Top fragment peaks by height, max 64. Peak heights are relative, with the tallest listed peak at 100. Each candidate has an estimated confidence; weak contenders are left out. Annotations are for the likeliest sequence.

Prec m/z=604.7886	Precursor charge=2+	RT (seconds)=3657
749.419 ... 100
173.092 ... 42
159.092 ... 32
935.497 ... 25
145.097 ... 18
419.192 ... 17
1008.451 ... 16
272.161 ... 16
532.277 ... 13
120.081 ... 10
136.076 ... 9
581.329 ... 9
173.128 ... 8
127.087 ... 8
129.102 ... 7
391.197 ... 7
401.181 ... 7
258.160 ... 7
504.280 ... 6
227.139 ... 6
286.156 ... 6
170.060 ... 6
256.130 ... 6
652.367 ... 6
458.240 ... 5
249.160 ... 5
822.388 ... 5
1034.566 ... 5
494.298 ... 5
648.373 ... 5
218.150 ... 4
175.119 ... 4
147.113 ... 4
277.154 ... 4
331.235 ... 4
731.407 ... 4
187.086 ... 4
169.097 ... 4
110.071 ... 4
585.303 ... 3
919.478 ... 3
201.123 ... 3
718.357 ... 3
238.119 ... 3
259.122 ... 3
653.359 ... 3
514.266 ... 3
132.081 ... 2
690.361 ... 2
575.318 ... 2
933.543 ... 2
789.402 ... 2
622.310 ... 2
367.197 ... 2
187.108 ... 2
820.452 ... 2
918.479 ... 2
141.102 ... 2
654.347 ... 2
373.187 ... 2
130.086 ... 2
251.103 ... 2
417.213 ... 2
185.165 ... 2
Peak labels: [(175.12, "y1 +R"), (622.31, "y4 +NWF"), (822.39, "y6 +AE"), (1008.45, "y8 +GE"), (201.12, "b2 +SL"), (173.13, "a2"), (120.08, "imm(F)"), (159.09, "imm(W)")]
Peptide candidates: {"SLGEAENWFR": 0.90}
Modifications: none | Molecular formula: C54H77N15O17 | Explained intensity: 16%

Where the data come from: Digest: trypsin. MS used: Orbitrap Exploris 480.